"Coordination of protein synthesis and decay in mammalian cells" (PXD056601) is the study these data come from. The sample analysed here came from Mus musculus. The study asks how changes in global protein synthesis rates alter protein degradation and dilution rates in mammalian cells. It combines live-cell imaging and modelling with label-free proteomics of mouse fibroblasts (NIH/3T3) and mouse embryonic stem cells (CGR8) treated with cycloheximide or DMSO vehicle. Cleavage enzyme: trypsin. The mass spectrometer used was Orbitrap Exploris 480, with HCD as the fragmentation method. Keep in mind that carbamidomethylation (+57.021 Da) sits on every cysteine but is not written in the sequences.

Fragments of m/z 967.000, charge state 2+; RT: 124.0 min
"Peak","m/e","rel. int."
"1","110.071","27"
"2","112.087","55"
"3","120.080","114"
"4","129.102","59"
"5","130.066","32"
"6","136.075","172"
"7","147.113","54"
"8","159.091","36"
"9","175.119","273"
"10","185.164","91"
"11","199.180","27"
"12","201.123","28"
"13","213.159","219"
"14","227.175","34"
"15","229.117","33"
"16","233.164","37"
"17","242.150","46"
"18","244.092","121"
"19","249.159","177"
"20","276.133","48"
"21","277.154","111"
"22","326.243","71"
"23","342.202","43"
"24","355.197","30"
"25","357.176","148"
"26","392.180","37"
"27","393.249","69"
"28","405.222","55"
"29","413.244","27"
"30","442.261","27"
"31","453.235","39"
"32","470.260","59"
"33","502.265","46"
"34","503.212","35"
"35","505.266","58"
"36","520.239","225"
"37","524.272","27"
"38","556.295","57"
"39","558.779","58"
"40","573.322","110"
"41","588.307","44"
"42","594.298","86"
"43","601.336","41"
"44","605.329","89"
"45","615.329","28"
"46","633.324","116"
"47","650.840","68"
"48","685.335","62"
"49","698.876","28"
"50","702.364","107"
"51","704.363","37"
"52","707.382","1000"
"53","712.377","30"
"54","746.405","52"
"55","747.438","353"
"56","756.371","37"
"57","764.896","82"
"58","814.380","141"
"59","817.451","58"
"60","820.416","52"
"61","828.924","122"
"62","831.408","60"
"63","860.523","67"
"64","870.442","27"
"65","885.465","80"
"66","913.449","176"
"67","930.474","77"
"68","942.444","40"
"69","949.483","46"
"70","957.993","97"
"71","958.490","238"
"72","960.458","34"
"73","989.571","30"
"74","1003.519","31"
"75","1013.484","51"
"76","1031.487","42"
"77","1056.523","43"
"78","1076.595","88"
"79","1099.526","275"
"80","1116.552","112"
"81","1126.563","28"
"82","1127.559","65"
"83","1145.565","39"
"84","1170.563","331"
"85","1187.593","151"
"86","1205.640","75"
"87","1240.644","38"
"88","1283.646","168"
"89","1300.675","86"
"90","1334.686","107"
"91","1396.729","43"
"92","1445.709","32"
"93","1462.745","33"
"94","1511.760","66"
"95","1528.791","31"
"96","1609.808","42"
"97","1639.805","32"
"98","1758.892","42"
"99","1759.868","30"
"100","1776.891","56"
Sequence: YLQDLLAWVEENQRR, probability 99%
Modified residues: none; Bond coverage: 12 of 14; Protein match: Plectin (Plec, Q9QXS1)
Peak identities: 175.119 y1; 573.322 y4; 702.364 y5; 831.408 y6; 930.474 y7; 1116.552 y8; 558.779 y8^2+; 1187.593 y9; 594.298 y9^2+; 1300.675 y10; 650.840 y10^2+; 707.382 y11^2+; 1528.791 y12; 764.896 y12^2+; 828.924 y13^2+; 885.465 y14^2+; 277.154 b2; 520.239 b4; 633.324 b5; 746.405 b6; 817.451 b7; 1003.519 b8; 1758.892 b14; 556.295 y4-17; 685.335 y5-17; 814.380 y6-17; 913.449 y7-17; 1099.526 y8-17; 1170.563 y9-17; 1283.646 y10-17; 1396.729 y11-17; 698.876 y11-17^2+; 1511.760 y12-17; 1639.805 y13-17; 820.416 y13-17^2+; 503.212 b4-17; 249.159 a2; 605.329 a5; 957.993 precursor-18^2+; 958.490 precursor-17^2+; 199.180 internal-LL-28; 201.123 internal-DL-28; 227.175 internal-LL; 229.117 internal-DL; 242.150 internal-LQ; 244.092 internal-QD; 342.202 internal-DLL; 357.176 internal-LQD; 470.260 internal-LQDL; 112.087 Imm-R-17; 136.075 Imm-Y; 159.091 Imm-W